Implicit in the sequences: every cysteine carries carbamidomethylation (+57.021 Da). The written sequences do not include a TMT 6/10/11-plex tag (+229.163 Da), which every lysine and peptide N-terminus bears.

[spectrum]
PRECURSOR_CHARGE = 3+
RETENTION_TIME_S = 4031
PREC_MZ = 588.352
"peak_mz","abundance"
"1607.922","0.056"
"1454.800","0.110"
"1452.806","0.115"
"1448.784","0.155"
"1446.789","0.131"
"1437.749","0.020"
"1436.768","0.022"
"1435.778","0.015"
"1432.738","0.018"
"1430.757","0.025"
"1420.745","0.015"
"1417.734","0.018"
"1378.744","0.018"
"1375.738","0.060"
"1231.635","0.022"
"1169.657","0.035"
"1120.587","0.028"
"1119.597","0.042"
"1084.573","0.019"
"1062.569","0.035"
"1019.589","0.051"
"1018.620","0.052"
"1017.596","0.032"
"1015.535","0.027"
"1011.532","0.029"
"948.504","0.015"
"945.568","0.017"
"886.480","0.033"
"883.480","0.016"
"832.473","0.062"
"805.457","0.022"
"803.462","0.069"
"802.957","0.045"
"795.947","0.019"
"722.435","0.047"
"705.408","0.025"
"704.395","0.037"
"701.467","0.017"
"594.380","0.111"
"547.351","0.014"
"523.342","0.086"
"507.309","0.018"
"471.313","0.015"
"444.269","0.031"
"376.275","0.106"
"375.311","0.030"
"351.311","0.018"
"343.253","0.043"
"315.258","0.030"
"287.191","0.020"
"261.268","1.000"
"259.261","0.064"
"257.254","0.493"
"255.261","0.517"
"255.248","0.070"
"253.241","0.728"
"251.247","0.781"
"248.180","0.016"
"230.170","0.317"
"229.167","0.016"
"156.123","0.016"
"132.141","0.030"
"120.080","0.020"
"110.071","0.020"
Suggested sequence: GKGPNEQAFK
Estimated probability: 0.90
Mods: only the fixed ones
Formula: C71[13C]12H134N17[15N]3O21
Bond coverage: 7 of 9
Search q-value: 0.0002
Protein: UspA domain-containing protein (MGAL_10B067044, A0A8B6GA85)
Species: Mytilus galloprovincialis
Observed mass: 1762.034 Da
Ion assignments:
whole tag: 230.170
y3: 594.380
y1: 376.275
y2: 523.342
y4: 722.435
y8: 1119.597
b7: 1169.657
y7: 1062.569
y4-NH3: 705.408
imm. F: 120.080
b1: 287.191
b3: 701.467
y6-NH3: 948.504

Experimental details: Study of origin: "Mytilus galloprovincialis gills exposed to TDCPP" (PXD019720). Origin (species): Mytilus galloprovincialis. Recorded for this sample: run type: fraction series; material: gills; mixed conditions: control, solvent control (acetone) and TDCPP 10 µg/L at 7 and 28 days; extract: high pH reversed-phase peptide fraction; fraction: fraction 6. Protease used: trypsin. Instrument used: LTQ Orbitrap Elite.